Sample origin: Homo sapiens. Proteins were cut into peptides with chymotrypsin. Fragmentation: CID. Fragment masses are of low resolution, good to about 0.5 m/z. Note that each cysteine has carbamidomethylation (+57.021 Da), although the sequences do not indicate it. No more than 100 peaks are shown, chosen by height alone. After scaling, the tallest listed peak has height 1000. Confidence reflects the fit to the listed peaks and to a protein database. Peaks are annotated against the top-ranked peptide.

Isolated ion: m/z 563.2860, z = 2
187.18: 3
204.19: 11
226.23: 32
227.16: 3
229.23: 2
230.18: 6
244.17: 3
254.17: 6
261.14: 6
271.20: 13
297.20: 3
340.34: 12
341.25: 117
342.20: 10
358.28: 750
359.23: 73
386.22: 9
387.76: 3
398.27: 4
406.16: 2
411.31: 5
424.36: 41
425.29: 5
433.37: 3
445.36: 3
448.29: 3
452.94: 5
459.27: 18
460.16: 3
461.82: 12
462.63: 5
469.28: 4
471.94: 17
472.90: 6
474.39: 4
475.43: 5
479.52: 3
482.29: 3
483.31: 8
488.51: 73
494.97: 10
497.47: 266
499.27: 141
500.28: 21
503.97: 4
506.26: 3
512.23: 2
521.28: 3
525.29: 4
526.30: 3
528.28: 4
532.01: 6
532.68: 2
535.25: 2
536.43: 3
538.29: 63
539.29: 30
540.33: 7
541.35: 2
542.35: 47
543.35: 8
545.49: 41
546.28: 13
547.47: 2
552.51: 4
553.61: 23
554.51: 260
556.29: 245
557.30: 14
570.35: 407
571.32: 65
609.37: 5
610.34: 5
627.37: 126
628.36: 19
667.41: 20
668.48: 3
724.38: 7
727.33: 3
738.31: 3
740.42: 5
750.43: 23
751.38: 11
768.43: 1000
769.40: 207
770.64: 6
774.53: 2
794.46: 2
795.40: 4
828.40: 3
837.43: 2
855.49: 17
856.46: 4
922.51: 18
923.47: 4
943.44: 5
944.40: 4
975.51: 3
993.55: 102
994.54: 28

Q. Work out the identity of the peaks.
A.
556.29: y6
627.37: y7
499.27: b4
570.35: b5
667.41: b6
768.43: b7
993.55: b10
341.25: y4-NH3
538.29: y6-H2O
750.43: b7-H2O
542.35: a5
358.28: y4 or a3
497.47: b10²⁺ or y10-H2O²⁺
554.51: parent-H2O²⁺
500.28: b4 13C
557.30: y6 13C
571.32: b5 13C
628.36: y7 13C
668.48: b6 13C
769.40: b7 13C

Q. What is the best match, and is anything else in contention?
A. NRDLAPTPGAN, probability 99%

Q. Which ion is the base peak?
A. m/z 768.43 is due to b7, that is, the first 7 residues (NRDLAPT), charge 1+.

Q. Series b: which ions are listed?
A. b4, b5, b6, b7 and b10.

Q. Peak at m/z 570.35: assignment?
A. The peak at m/z 570.35 is assigned to b5, which represents the first 5 residues (NRDLA), charge 1+.

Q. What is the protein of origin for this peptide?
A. Lysosomal alpha-glucosidase (GAA, P10253), residues 280 to 290.